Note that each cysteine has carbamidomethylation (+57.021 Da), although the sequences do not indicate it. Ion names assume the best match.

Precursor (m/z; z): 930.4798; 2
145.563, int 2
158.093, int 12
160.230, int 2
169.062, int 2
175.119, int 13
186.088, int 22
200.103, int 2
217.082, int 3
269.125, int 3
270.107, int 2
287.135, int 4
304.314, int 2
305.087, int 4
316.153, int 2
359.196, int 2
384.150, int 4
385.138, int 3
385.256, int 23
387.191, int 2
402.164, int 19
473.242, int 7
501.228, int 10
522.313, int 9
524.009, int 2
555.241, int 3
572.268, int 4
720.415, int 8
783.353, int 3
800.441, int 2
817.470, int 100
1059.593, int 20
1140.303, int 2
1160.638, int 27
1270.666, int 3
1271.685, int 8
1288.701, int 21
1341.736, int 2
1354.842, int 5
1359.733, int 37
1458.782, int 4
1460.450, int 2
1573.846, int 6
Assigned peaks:
175.119 → y1 +R
385.256 → y3 +PI
522.313 → y4 +H
720.415 → y6 +PT
817.470 → y7 +P
1059.593 → y9 +EL
1160.638 → y10 +T
1288.701 → y11 +Q
1359.733 → y12 +A
1458.782 → y13 +V
1573.846 → y14 +D
186.088 → b2 +NA
287.135 → b3 +T
402.164 → b4 +D
501.228 → b5 +V
572.268 → b6 +A
800.441 → y7-17
1271.685 → y11-17
1341.736 → y12-18
169.062 → b2-17
269.125 → b3-18
270.107 → b3-17
384.150 → b4-18
385.138 → b4-17
555.241 → b6-17
783.353 → b8-18
158.093 → a2
200.103 → int. AQ
217.082 → int. TD
316.153 → int. TDV
Peptide call: NATDVAQTELPPTHPIR
P(correct): 0.90
Molecular formula: C80H130N24O27; Precursor mass error: -4.7 ppm; Explained intensity: 92%; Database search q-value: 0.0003; Precursor neutral mass: 1858.945 Da; Order not fixed by the main ion series: N1-A2, E9-L10, P12-T13, P15-I16

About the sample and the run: Species: Sordaria macrospora. The study compares the proteomes of wild-type Sordaria macrospora sexual spores (ascospores) and vegetative mycelium to understand spore stress resistance. Three biological replicates per stage were analysed by label-free quantitative LC-MS after gel fractionation of each sample. Experimental condition: genotype: wild type; medium: SWG medium. The peptides result from digestion with trypsin. Recorded with HCD fragmentation (instrument: Q Exactive HF).